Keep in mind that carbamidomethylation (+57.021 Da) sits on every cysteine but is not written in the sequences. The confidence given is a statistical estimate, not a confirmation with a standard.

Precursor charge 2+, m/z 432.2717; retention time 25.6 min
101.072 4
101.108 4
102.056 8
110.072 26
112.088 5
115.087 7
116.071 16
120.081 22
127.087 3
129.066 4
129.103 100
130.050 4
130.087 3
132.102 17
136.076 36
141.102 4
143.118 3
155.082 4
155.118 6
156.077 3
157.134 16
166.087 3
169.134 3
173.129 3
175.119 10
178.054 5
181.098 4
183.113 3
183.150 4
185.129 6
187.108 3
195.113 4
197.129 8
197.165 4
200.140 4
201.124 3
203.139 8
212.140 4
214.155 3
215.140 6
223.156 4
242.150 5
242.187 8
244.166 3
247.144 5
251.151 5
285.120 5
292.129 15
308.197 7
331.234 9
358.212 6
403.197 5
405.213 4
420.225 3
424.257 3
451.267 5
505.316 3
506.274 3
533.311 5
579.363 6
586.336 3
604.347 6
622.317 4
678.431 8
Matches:
- KYQIKAL (toss-up, 45%)
- another sequence or form (toss-up, 55%)
Precursor neutral mass: 862.529 Da
Peak annotations: 101.07 = immonium Q, 101.11 = a1, 132.10 = y1, 136.08 = immonium Y, 185.13 = y2-H2O, 203.14 = y2, 331.23 = y3, 358.21 = b6-NH3^2, 403.20 = b3-NH3, 420.23 = b3, 505.32 = a4, 533.31 = b4

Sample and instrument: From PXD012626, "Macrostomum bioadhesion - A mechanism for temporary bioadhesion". Material from Macrostomum lignano was analysed. Protease: Lys-N. Acquisition details: instrument Q Exactive, fragmentation HCD.